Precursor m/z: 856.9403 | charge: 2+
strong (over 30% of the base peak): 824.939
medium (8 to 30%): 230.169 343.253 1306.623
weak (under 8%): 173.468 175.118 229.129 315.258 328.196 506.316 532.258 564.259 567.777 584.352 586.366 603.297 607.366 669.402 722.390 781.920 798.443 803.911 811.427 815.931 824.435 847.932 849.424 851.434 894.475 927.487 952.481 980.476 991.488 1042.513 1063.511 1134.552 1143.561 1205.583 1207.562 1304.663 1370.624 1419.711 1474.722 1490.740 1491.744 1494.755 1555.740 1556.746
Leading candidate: (+229.16)-IYTDEEM(+15.99)AAVVAR
Conf.: firm
Modifications: a TMT 6/10/11-plex tag on the N-terminus and oxidation on M7 | Elemental formula: C71[13C]4H122N17[15N]O25S | Calculated monoisotopic mass: 1711.8654 Da | Precursor mass error: +0.4 ppm | Matched intensity: 79% | Bond coverage: 8 of 12 | From protein: Proteasome alpha-type subunits domain-containing protein (CTHT_0029600, G0S8E5) | Residues: 245-257 | Order taken from the database: A8-A12
Peak identities:
* 824.939 = prec-CH4SO++
* 1306.623 = y12-CH4SO
* 230.169 = tag ion
* 343.253 = b1
* 722.390 = b4
* 315.258 = a1
* 927.487 = y9-CH4SO
* 175.118 = y1
* 1143.561 = y11-CH4SO
* 506.316 = b2
* 980.476 = b6
* 851.434 = b5
* 1205.583 = b9-CH4SO
* 952.481 = a6
* 847.932 = prec-H2O++
* 798.443 = y8-CH4SO
* 1370.624 = y12
* 669.402 = y7-CH4SO
* 607.366 = b3
* 1134.552 = b8-CH4SO
* 1042.513 = y10-CH4SO
* 1304.663 = b10-CH4SO
* 991.488 = y9
* 586.366 = y6
* 1207.562 = y11
* 229.129 = y2-NH3
* 1063.511 = b7-CH4SO
* 328.196 = y3-NH3

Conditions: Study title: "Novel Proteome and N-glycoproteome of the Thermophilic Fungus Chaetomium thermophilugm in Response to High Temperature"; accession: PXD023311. Species: Thermochaetoides thermophila. Recorded for this sample: strain: CGMCC 3.17990; material: mycelium; medium: CCM medium; time: 3 days growth; temperature: 30, 50 and 55 °C mixed in one TMT set; fraction: 10. For digestion, trypsin was used. Peptides were fragmented with HCD and the spectra were recorded on Q Exactive Plus.